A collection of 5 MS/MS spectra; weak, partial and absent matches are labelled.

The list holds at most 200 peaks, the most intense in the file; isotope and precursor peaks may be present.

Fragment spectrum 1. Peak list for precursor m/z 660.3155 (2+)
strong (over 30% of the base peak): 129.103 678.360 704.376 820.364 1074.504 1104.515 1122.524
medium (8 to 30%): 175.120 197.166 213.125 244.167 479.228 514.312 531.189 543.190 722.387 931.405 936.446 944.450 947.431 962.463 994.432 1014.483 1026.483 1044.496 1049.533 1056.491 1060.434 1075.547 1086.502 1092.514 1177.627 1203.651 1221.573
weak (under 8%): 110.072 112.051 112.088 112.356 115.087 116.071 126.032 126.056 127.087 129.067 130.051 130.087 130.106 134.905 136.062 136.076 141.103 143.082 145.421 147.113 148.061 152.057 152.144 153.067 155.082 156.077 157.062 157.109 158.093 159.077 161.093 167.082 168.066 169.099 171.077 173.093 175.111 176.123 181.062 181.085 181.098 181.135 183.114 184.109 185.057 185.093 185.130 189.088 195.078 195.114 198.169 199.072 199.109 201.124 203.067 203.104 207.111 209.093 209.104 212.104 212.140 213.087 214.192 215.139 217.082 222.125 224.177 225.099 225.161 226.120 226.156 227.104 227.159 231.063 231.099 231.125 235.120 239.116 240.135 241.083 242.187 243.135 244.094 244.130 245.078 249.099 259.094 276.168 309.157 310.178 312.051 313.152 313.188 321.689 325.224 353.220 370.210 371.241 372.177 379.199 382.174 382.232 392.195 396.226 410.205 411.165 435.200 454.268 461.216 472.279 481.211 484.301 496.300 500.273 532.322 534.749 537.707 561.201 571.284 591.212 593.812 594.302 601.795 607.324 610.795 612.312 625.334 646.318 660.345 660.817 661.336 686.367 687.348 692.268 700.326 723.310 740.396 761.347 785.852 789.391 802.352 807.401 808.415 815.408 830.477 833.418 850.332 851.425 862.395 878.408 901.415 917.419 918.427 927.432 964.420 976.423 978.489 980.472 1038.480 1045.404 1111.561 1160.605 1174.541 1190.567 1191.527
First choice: KIEEPPNTS[+79.9663]PK, probability 0.85; KIEEPPNT[+79.9663]SPK, probability 0.10
Chemical formula: C54H91N14O22P
Matched intensity: 27%
Species: Exaiptasia diaphana
Order taken from the database: P6-T8
Peak assignments for the first candidate: 129.103 = y(1)-H2O, 130.087 = y(1)-NH3, 130.106 = y(1)-H2O M+1, 147.113 = y(1), 214.192 = a(2), 224.177 = b(2)-H2O, 225.161 = b(2)-NH3, 226.156 = y(2)-H2O, 227.159 = y(2)-H2O M+1, 242.187 = b(2), 244.167 = y(2), 313.188 = y(3)-H3PO4, 353.220 = b(3)-H2O, 411.165 = y(3), 472.279 = a(4), 500.273 = b(4), 625.334 = y(6)-H3PO4, 722.387 = y(7)-H3PO4, 723.310 = y(6), 802.352 = y(7)-H2O, 820.364 = y(7), 851.425 = y(8)-H3PO4, 931.405 = y(8)-H2O, 978.489 = b(9)-H3PO4, 980.472 = y(9)-H3PO4, 1060.434 = y(9)-H2O, 1075.547 = b(10)-H3PO4, 1191.527 = y(10)

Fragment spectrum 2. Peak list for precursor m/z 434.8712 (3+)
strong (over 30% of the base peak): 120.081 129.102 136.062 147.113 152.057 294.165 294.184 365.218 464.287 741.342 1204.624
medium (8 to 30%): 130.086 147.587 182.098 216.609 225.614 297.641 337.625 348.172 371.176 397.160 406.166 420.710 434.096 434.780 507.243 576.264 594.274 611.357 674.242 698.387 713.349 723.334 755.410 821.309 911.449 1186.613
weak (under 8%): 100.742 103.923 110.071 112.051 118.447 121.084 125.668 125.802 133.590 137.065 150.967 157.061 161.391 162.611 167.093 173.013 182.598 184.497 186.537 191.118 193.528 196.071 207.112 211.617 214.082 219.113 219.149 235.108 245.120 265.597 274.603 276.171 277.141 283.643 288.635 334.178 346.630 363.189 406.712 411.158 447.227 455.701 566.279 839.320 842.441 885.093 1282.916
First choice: RHS[+79.9663]SGSFVAFK, probability 0.98
Chemical formula: C55H84N17O18P
Matched intensity: 65%
Species: Exaiptasia diaphana
Order taken from the database: R1-H2
Peak assignments: 110.071 = H immonium, 120.081 = F immonium, 121.084 = F immonium M+1, 129.102 = y(1)-H2O, 130.086 = y(1)-NH3, 147.113 = y(1), 147.587 = b(2) 2+, 182.098 = b(3)-H3PO4 2+, 182.598 = b(3)-H3PO4 2+ M+1, 191.118 = internal AF-CO, 207.112 = internal SF-CO, 219.113 = internal AF, 225.614 = b(4)-H3PO4 2+, 235.108 = internal SF, 265.597 = b(4)-H2O 2+, 274.603 = b(4) 2+, 276.171 = y(2)-H2O, 277.141 = b(2)-NH3, 294.165 = b(2), 294.184 = y(2), 297.641 = b(6)-H3PO4 2+, 334.178 = internal SFV, 337.625 = b(6)-H2O 2+, 346.630 = b(6) 2+, 363.189 = b(3)-H3PO4, 365.218 = y(3), 371.176 = b(7)-H3PO4 2+, 411.158 = b(7)-H2O 2+, 420.710 = b(8)-H3PO4 2+, 464.287 = y(4), 507.243 = b(5)-H3PO4, 594.274 = b(6)-H3PO4, 611.357 = y(5), 674.242 = b(6)-H2O, 698.387 = y(6), 741.342 = b(7)-H3PO4, 755.410 = y(7), 821.309 = b(7)-H2O, 839.320 = b(7), 842.441 = y(8), 911.449 = b(9)-H3PO4

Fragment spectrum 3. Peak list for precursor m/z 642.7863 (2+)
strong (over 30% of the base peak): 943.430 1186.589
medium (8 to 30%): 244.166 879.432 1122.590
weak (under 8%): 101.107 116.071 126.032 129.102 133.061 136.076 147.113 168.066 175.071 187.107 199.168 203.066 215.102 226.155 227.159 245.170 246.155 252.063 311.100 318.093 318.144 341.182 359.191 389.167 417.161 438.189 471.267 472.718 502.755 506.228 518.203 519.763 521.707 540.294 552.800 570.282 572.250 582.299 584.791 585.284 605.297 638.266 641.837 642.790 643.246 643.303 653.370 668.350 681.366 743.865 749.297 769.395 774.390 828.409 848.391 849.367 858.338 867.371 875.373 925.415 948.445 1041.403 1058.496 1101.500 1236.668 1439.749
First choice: IS[+79.9663]RNEVM[+15.9949]DPK, probability 0.60
Peak assignments: 101.107 = K immonium, 129.102 = y(1)-H2O, 147.113 = y(1), 226.155 = y(2)-H2O, 227.159 = y(2)-H2O M+1, 244.166 = y(2), 245.170 = y(2) M+1, 341.182 = y(3)-H2O, 359.191 = y(3), 502.755 = y(8) 2+, 506.228 = y(4), 582.299 = b(5)-H3PO4, 605.297 = y(5), 642.790 = p 2+, 681.366 = b(6)-H3PO4, 828.409 = b(7)-H3PO4, 848.391 = y(7), 943.430 = b(8)-H3PO4, 1041.403 = b(8)

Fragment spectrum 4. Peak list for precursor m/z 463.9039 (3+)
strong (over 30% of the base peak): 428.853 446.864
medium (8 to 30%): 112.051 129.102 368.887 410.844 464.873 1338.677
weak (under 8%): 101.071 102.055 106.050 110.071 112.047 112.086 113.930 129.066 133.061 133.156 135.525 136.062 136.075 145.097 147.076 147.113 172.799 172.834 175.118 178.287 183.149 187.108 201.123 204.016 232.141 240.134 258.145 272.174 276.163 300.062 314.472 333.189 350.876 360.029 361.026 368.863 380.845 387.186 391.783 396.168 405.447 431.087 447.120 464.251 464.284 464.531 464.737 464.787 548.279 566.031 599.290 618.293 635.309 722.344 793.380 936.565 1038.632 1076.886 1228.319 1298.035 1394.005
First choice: EKEPIASSTNTGR, probability 0.90
Chemical formula: C56H96N18O23
Matched intensity: 11%
Species: Exaiptasia diaphana
Order taken from the database: E1-K2, P4-I5, T9-N10
Peak assignments: 102.055 = a(1), 112.086 = R-NH3 immonium, 175.118 = y(1), 232.141 = y(2), 240.134 = b(2)-H2O, 258.145 = b(2), 333.189 = y(3), 387.186 = b(3), 548.279 = y(5), 599.290 = b(12)-H2O 2+, 618.293 = y(6)-NH3, 635.309 = y(6), 722.344 = y(7), 793.380 = y(8)

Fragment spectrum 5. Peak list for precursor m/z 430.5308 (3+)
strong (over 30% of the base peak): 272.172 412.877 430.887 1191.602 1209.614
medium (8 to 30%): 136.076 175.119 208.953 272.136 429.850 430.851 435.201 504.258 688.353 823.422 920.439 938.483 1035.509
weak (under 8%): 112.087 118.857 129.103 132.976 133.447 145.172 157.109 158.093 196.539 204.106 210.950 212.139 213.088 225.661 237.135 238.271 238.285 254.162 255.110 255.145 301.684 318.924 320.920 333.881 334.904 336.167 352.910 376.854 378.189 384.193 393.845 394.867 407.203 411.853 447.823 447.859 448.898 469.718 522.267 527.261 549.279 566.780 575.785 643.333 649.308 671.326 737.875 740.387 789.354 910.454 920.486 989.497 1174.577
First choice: RDYPRYS[+79.9663]PR, probability 0.99
Chemical formula: C53H81N18O18P
Matched intensity: 31%
Order taken from the database: R1-D2, P4-R5, Y6-S7
Peak assignments: 112.087 = R-NH3 immonium, 136.076 = Y immonium, 157.109 = y(1)-H2O, 158.093 = y(1)-NH3, 175.119 = y(1), 254.162 = y(2)-H2O, 255.110 = b(2)-NH3, 255.145 = y(2)-NH3, 272.136 = b(2), 272.172 = y(2), 336.167 = b(5)-NH3 2+, 407.203 = a(3), 435.201 = b(3), 504.258 = y(4)-H3PO4, 671.326 = b(5)-NH3, 688.353 = b(5), 920.439 = b(7)-H3PO4, 1035.509 = y(8)-H3PO4

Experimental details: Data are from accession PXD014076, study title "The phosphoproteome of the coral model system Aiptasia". The sample was obtained from Exaiptasia diaphana. Phosphoproteomics of the sea anemone Aiptasia comparing aposymbiotic (symbiont-free) and symbiotic anemones. enzyme=trypsin. Note that fragments of known charge are reported as if singly charged.